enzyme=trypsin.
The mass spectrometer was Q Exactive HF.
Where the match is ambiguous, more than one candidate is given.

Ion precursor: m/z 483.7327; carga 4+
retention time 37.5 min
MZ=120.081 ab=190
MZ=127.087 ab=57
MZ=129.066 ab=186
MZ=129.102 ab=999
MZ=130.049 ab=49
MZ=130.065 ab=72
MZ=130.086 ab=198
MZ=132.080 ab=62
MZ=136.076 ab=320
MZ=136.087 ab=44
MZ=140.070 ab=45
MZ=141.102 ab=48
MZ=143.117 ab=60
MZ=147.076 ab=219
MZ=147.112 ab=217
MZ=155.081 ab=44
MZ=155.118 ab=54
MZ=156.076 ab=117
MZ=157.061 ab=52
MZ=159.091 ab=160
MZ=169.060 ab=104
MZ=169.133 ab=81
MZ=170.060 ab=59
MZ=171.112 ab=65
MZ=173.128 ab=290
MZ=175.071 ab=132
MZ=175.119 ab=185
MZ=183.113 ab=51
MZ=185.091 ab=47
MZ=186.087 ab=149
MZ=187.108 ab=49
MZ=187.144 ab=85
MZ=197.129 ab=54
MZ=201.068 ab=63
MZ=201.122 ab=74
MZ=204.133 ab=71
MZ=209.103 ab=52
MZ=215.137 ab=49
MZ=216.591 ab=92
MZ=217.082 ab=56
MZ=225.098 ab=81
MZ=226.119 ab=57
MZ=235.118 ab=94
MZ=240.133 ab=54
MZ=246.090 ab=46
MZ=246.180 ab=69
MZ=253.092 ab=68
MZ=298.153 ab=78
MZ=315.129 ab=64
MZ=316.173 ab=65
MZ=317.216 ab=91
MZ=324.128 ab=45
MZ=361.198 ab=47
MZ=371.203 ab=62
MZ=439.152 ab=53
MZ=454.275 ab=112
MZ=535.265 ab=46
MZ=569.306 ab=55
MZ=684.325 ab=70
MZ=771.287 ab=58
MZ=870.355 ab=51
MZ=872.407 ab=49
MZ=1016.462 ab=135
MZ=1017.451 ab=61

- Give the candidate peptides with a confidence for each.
  SSLGQEWKGSSTDDHAVK [secure]

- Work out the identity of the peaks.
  [(129.102, "y1-H2O"), (130.086, "y1-NH3"), (147.076, "a2"), (147.112, "y1"), (157.061, "b2-H2O"), (159.091, "Imm-W"), (175.071, "b2"), (246.180, "y2"), (315.129, "internal GQE"), (317.216, "y3"), (324.128, "internal DHA"), (454.275, "y4"), (569.306, "y5"), (684.325, "y6"), (872.407, "y8"), (1016.462, "y10")]

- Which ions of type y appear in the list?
  y1, y2, y3, y4, y5, y6, y8 and y10.

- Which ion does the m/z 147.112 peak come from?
  The ion y1 accounts for m/z 147.112: the last residue (K), charge 1+.

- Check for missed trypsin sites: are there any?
  Uncut after K8; total 1.